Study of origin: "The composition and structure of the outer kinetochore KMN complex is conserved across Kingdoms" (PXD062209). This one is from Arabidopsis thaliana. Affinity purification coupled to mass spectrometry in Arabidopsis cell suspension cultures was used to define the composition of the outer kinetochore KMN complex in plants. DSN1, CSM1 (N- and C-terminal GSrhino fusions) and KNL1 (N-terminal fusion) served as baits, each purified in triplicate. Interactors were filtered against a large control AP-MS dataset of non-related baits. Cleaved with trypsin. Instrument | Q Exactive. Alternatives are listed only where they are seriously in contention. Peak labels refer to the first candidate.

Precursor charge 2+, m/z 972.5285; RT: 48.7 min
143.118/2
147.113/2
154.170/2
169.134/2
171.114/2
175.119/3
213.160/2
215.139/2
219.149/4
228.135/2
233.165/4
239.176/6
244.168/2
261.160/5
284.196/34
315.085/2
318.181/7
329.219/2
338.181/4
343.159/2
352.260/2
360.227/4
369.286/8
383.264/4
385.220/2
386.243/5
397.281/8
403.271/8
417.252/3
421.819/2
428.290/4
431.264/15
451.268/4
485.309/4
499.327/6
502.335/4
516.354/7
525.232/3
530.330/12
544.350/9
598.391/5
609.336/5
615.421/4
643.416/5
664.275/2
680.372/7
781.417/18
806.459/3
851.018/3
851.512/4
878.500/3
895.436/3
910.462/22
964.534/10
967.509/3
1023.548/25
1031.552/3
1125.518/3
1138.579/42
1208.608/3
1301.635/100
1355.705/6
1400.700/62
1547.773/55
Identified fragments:
| m/z | ion |
|---|---|
| 175.119 | y1 +R |
| 338.181 | y2 +Y |
| 451.268 | y3 +I |
| 609.336 | y5 +SA |
| 680.372 | y6 +A |
| 781.417 | y7 +T |
| 910.462 | y8 +E |
| 1023.548 | y9 +L |
| 1138.579 | y10 +D |
| 1301.635 | y11 +Y |
| 1400.700 | y12 +V |
| 1547.773 | y13 +F |
| 171.114 | b2 +LG |
| 284.196 | b3 +L |
| 397.281 | b4 +L |
| 544.350 | b5 +F |
| 643.416 | b6 +V |
| 143.118 | a2 |
| 369.286 | a4 |
| 516.354 | a5 |
| 615.421 | a6 |
| 233.165 | LF-CO internal |
| 261.160 | LF internal |
| 360.227 | LFV internal |
| 431.264 | GLLF internal |
| 525.232 | FVYD internal |
Ranking:
  LGLLFVYDLETASAIYR, 0.99
PTMs: none | Formula: C92H142N20O26 | Share of listed intensity explained: 76% | Bonds covered: 14 of 16 | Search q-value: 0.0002 | Neutral mass: 1943.042 Da